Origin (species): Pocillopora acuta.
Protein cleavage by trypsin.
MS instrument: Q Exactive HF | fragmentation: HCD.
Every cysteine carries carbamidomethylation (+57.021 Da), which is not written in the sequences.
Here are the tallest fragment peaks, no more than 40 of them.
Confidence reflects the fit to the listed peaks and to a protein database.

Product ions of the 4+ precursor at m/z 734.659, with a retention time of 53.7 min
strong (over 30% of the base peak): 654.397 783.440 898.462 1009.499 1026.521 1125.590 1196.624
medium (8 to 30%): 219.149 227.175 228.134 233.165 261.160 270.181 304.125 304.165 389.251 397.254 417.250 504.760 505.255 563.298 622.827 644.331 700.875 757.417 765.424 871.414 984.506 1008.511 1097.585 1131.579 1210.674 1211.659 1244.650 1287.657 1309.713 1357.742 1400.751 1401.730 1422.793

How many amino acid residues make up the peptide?
Its length is 27 residues.

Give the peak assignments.
y3+ +HLK 397.254
y6+ +GSI 654.397
y7+ +E 783.440
y8+ +D 898.462
y9+ +Q 1026.521
y10+ +V 1125.590
y10++ 563.298
y11+ +A 1196.624
y12+ +I 1309.713
y13+ +L 1422.793
b3+ +LGV 270.181
b4+ +F 417.250
b12+ 1287.657
b12++ 644.331
b13+ +I 1400.751
b13++ 700.875
b14++ +I 757.417
y7-H2O+ 765.424
y9-H2O+ 1008.511
y9-NH3+ 1009.499
y9-H2O++ 504.760
y9-NH3++ 505.255
II internal 227.175
VQ internal 228.134
FL-CO internal 233.165
FL internal 261.160
GVF internal 304.165

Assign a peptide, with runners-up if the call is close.
1) LGVFLDAQEADKIILIAVQDEGSIHLK (prob. 99%)

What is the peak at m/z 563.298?
m/z 563.298 is y10++: the last 10 residues (VQDEGSIHLK), charge 2+.